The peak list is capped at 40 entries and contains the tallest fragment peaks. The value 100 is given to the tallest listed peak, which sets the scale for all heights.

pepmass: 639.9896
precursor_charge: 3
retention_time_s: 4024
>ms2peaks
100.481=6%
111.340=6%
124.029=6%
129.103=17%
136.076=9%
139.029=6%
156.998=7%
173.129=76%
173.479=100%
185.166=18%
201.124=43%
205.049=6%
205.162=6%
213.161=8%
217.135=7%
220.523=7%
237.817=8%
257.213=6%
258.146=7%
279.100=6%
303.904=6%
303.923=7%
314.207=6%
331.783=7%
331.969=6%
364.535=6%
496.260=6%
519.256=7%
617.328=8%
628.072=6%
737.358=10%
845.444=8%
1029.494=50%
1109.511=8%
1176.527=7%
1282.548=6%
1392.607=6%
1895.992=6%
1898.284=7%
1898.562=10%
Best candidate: TVLVIDTM[+15.9949]PYEDSYKK, probability 90%
Molecular formula: C86H136N18O29S; Calculated monoisotopic mass: 1916.9441 Da; Explained intensity: 40%; Bonds covered: 5 of 15; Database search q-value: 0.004; Precursor neutral mass: 1916.947 Da; Order taken from the database: T1-V2, V4-I5, D6-T7, P9-K16
Interpreted peaks:
| m/z | ion |
|---|---|
| 129.103 | y1-H2O |
| 136.076 | imm Y |
| 173.129 | a2 |
| 201.124 | b2 |
| 314.207 | b3 |
| 1029.494 | y8 |
| 1176.527 | y9 |
| 1392.607 | y11 |

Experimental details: The sample comes from Nitratidesulfovibrio vulgaris str. Hildenborough. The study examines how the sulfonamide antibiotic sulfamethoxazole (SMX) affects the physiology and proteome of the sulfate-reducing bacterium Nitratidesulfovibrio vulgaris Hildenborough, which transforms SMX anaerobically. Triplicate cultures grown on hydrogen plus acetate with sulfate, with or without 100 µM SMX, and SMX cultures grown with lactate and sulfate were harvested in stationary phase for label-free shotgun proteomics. Sample details: strain: Hildenborough DSM 644; material: whole cell pellet; treatment: no sulfamethoxazole; dose: 0 µM; medium: hydrogen, acetate, sulfate; time: day 31, late stationary phase; extract: tryptic digest of crude extract. Protein digestion was performed with trypsin. Acquisition: HCD on Orbitrap Fusion.